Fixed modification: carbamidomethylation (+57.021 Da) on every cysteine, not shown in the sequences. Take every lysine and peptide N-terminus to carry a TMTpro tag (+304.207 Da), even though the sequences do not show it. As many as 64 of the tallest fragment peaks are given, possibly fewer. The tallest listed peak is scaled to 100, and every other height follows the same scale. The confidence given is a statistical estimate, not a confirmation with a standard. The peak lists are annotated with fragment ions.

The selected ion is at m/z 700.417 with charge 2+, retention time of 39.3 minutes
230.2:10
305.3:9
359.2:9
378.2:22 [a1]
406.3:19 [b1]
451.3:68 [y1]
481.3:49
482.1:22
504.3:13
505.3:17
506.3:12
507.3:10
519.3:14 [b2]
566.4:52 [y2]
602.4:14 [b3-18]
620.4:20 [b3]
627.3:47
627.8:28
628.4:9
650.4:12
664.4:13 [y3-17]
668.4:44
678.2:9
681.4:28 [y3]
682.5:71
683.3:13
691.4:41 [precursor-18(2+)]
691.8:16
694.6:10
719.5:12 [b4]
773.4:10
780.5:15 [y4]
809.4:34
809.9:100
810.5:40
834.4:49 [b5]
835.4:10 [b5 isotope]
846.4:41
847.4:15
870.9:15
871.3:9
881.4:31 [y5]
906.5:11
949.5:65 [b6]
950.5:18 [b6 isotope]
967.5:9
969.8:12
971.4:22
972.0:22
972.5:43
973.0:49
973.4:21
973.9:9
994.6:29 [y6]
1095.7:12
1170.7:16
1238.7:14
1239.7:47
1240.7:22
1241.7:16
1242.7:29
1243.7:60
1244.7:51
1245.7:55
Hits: {"TITVDDK": 0.99}
Chemical formula: C49[13C]14H108N10[15N]4O20 | Species: Homo sapiens

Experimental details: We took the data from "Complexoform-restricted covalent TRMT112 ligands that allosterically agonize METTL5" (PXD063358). Sample source (organism): Homo sapiens. Enzymatic digestion was performed using trypsin. Dissociation method: CID. Fragment m/z values are accurate only to about 0.5.